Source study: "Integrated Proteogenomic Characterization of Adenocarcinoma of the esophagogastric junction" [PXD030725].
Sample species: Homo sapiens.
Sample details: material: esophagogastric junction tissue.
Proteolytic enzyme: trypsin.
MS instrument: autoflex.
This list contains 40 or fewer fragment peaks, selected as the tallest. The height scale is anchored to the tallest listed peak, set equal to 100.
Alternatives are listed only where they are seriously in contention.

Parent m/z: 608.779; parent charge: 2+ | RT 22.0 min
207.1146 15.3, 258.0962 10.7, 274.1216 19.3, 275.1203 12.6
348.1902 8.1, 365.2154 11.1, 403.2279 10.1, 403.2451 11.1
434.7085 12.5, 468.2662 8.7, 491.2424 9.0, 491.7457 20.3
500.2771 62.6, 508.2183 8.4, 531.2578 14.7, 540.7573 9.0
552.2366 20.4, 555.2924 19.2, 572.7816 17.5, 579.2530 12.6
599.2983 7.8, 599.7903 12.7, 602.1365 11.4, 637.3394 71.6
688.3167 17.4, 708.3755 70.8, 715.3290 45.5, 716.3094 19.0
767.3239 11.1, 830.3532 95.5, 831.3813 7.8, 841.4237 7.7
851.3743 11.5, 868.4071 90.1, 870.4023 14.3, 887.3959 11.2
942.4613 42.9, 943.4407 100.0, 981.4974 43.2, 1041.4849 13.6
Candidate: LC[+57.0215]IDC[+57.0215]SGVHR (high)
Modified residues: carbamidomethylation on C2 and carbamidomethylation on C5
Chemical formula: C48H81N17O16S2
Share of listed intensity explained: 30%
Cleavages seen: 6 of 9
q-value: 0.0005
From protein: ADP-ribosylation factor GTPase-activating protein 2 (ARFGAP2, Q8N6H7)
Protein positions: 45-54
Specificity: one end was not made by the enzyme
Marked peaks:
207.1146 15.3 "none", 258.0962 10.7 "none", 274.1216 19.3 "b2", 275.1203 12.6 "none"
348.1902 8.1 "none", 365.2154 11.1 "none", 403.2279 10.1 "none", 403.2451 11.1 "none"
434.7085 12.5 "none", 468.2662 8.7 "y4", 491.2424 9.0 "none", 491.7457 20.3 "none"
500.2771 62.6 "none", 508.2183 8.4 "none", 531.2578 14.7 "none", 540.7573 9.0 "none"
552.2366 20.4 "y9²⁺", 555.2924 19.2 "y5", 572.7816 17.5 "none", 579.2530 12.6 "none"
599.2983 7.8 "none", 599.7903 12.7 "none", 602.1365 11.4 "none", 637.3394 71.6 "none"
688.3167 17.4 "none", 708.3755 70.8 "none", 715.3290 45.5 "y6", 716.3094 19.0 "none"
767.3239 11.1 "none", 830.3532 95.5 "y7", 831.3813 7.8 "none", 841.4237 7.7 "none"
851.3743 11.5 "none", 868.4071 90.1 "none", 870.4023 14.3 "none", 887.3959 11.2 "none"
942.4613 42.9 "none", 943.4407 100.0 "y8", 981.4974 43.2 "none", 1041.4849 13.6 "none"